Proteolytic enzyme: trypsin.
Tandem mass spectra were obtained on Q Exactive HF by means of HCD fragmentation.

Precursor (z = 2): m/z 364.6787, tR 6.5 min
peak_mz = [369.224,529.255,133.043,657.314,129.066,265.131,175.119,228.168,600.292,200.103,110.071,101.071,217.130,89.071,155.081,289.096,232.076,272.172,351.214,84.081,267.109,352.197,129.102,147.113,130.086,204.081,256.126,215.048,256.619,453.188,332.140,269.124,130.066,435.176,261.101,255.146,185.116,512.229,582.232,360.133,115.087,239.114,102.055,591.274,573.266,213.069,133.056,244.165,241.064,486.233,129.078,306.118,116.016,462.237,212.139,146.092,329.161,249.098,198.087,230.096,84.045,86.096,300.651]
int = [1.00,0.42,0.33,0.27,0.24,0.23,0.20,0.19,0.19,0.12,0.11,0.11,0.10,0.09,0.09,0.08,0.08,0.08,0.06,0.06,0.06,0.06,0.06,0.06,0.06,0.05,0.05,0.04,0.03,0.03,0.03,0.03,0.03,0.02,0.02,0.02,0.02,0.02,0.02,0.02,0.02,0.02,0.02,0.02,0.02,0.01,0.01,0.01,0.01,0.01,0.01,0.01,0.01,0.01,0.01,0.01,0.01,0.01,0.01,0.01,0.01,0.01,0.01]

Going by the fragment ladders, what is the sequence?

A neutral mass of 727.343 Da follows from the precursor at m/z 364.6787 with charge 2+.

For the y series, read from the C-terminus and start from water plus a proton (19.018):
y1 175.119: +156.101 = R
y2 272.172: +97.053 = P
y3 369.224: +97.052 = P
y4 529.255: +160.031 = C(+57.02)
y5 600.292: +71.037 = A
y6 657.314: +57.022 = G
Spacing between the final y ion and MH+: 71.04 = A

Here is the b series, read from the N-terminus and starting from a proton (1.007):
b? 129.066: +128.059 = a gap that could be Q, or A + G
b? 200.103: +71.037 = A
b? 360.133: +160.030 = C(+57.02)
End of the b ladder to MH+ - H2O: 350.21 = a gap of unknown composition

AGAC[Carbamidomethyl]PPR is the matched peptide, and its calculated mass is 727.344 Da.

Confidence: secure, 99%
Annotated peaks:
175.119,y1 +R
272.172,y2 +P
369.224,y3 +P
529.255,y4 +C[Carbamidomethyl]
265.131,y4 2+
600.292,y5 +A
300.651,y5 2+
657.314,y6 +G
329.161,y6 2+
129.066,b2 +AG
200.103,b3 +A
360.133,b4 +C[Carbamidomethyl]
255.146,y2-NH3
351.214,y3-H2O
352.197,y3-NH3
512.229,y4-NH3
256.619,y4-NH3 2+
101.071,a2
332.140,a4
204.081,int(AC[Carbamidomethyl]-CO)
232.076,int(AC[Carbamidomethyl])
289.096,int(GAC[Carbamidomethyl])
133.043,imm C(cam)